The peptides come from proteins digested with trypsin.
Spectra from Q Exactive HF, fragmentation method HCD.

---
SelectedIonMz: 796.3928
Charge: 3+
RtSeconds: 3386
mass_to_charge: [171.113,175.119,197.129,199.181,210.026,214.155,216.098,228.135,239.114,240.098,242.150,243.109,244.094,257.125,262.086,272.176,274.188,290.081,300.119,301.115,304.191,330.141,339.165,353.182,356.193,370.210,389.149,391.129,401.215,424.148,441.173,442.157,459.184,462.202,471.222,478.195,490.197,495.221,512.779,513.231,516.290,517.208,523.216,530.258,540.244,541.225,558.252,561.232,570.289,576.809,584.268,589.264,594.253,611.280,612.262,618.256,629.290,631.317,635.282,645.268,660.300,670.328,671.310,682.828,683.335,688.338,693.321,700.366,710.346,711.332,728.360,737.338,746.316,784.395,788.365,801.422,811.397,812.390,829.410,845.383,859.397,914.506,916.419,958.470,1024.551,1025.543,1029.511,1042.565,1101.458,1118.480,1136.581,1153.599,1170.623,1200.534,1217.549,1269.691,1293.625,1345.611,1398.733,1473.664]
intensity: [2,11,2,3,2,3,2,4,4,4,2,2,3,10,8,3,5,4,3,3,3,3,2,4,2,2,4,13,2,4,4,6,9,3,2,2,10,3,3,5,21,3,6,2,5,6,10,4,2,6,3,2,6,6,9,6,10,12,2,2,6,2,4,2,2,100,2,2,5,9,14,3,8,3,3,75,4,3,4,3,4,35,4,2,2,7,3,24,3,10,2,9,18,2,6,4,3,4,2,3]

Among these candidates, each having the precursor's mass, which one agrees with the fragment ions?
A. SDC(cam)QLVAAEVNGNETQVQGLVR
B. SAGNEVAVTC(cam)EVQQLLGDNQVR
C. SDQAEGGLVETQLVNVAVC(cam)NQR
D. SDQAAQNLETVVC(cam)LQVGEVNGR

Pick B, SAGNEVAVTC(cam)EVQQLLGDNQVR. Tally of matched b and y ions: 3 for A, 24 for B, 1 for C and 2 for D.

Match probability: 0.99
Fragment assignments:
175.119: y1 +R
274.188: y2 +V
516.290: y4 +NQ
631.317: y5 +D
688.338: y6 +G
801.422: y7 +L
401.215: y7(2+)
914.506: y8 +L
1042.565: y9 +Q
1170.623: y10 +Q
1269.691: y11 +V
1398.733: y12 +E
1029.511: y18(2+)
216.098: b3 +SAG
330.141: b4 +N
459.184: b5 +E
558.252: b6 +V
629.290: b7 +A
728.360: b8 +V
829.410: b9 +T
1118.480: b11 +C(cam)E
1217.549: b12 +V
1345.611: b13 +Q
1473.664: b14 +Q
670.328: y6-H2O
671.310: y6-NH3
784.395: y7-NH3
1024.551: y9-H2O
1025.543: y9-NH3
512.779: y9-H2O(2+)
1153.599: y10-NH3
576.809: y10-H2O(2+)
441.173: b5-H2O
442.157: b5-NH3
540.244: b6-H2O
541.225: b6-NH3
611.280: b7-H2O
612.262: b7-NH3
710.346: b8-H2O
711.332: b8-NH3
811.397: b9-H2O
1101.458: b11-NH3
530.258: a6
700.366: a8
171.113: internal VA
214.155: internal QL-CO
228.135: internal VQ
242.150: internal QL
243.109: internal NQ
244.094: internal NE
257.125: internal QQ
262.086: internal TC(cam)
290.081: internal C(cam)E
301.115: internal GNE
356.193: internal VQQ
370.210: internal QQL
389.149: internal C(cam)EV
391.129: internal TC(cam)E
490.197: internal VTC(cam)E
517.208: internal C(cam)EVQ